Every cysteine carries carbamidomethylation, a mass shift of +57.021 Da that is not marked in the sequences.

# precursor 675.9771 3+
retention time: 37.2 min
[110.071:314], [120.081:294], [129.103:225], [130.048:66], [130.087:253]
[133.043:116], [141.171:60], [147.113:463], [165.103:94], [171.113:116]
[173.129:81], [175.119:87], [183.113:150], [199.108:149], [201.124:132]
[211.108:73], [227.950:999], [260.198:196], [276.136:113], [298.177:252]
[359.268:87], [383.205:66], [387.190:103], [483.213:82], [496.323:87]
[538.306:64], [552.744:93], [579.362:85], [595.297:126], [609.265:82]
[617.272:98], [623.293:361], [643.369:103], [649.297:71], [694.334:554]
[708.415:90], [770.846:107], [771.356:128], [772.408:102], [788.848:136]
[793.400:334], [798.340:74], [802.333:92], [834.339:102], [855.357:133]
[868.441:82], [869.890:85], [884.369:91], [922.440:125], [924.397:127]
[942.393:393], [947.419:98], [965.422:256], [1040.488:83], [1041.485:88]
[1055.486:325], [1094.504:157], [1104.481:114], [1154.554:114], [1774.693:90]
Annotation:
- 147.113: y1
- 260.198: y2
- 359.268: y3
- 496.323: y4
- 643.369: y5
- 772.408: y6
- 1104.481: y9
- 552.744: y9++
- 617.272: y10++
- 770.846: y13++
- 211.108: b2
- 623.293: b5
- 694.334: b6
- 793.400: b7
- 922.440: b8
- 1094.504: b10
- 834.339: b14++
- 129.103: y1-H2O
- 130.087: y1-NH3
- 579.362: y5-CH4SO
- 868.441: y7-CH4SO
- 1040.488: y9-CH4SO
- 183.113: a2
- 595.297: a5
- 171.113: internal AV
- 276.136: internal FQ
- 110.071: H immonium
- 120.081: F immonium
- 133.043: C(cam) immonium
- 1041.485: y9-CH4SO 13C
Candidate sequences:
1) [Gln->pyro-Glu]-QVFQHAVEGDCEM[Oxidation]HVLK: 0.99
Modifications: cyclisation to pyroglutamate on the N-terminus and oxidation on M13; Elemental formula: C87H132N24O28S2; Precursor error: +0.5 ppm; Explained intensity: 53%; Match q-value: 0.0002; Source protein: Alpha-2-HS-glycoprotein (Ahsg, G5BT89); Neutral mass: 2024.909 Da; Residues the ladder does not order: Q1-V2, F3-Q4, G9-D10

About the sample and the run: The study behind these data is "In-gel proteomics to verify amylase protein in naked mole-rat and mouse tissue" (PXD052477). Species listed for the study: Mus musculus and Heterocephalus glaber. The peptides result from digestion with trypsin. Precursors were fragmented using HCD; instrument: Orbitrap Exploris 480.